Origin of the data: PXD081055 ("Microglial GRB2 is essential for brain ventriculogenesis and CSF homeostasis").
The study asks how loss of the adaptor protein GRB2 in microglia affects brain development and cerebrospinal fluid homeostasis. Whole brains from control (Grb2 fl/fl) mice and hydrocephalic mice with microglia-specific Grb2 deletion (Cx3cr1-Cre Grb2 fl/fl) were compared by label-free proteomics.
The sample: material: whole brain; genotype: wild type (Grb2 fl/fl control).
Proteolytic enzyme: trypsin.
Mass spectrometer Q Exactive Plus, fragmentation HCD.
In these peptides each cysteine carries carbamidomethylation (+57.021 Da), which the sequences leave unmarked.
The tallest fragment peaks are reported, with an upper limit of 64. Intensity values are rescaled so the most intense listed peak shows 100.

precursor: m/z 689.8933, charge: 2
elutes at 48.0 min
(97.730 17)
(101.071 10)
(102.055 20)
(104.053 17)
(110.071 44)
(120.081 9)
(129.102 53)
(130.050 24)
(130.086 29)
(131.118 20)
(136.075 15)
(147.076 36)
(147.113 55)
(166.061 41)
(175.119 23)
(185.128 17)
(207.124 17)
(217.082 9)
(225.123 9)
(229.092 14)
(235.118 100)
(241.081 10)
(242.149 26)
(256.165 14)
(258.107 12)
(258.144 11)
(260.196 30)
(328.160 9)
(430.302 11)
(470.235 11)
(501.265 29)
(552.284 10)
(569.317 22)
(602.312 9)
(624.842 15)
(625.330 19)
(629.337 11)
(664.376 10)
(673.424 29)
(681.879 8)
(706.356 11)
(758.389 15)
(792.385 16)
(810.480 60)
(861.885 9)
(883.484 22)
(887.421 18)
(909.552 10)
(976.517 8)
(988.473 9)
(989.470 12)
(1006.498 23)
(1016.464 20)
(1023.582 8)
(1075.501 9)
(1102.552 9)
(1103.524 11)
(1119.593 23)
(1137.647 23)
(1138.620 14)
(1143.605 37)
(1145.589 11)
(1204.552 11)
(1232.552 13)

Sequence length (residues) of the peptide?
The peptide has 13 residues.

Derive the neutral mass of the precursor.
1377.772 Da, from (m/z − 1.00728) × 2.

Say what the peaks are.
147.113 y1, 260.196 y2, 430.302 y4, 673.424 y7, 810.480 y8, 909.552 y9, 1023.582 y10, 1137.647 y11, 569.317 y11²⁺, 242.149 b2, 470.235 b4, 706.356 b6, 1006.498 b10, 1119.593 b11, 129.102 y1-H2O, 130.086 y1-NH3, 624.842 y12-NH3²⁺, 225.123 b2-NH3, 552.284 b5-NH3, 989.470 b10-NH3, 1102.552 b11-NH3, 328.160 int NNV, 101.071 immonium Q, 110.071 immonium H

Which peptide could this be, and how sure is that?
#1 LQNNVHGSVGIIK [secure, 99%]

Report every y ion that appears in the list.
y1, y2, y4, y7, y8, y9, y10 and y11.

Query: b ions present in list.
b2, b4, b6, b10 and b11.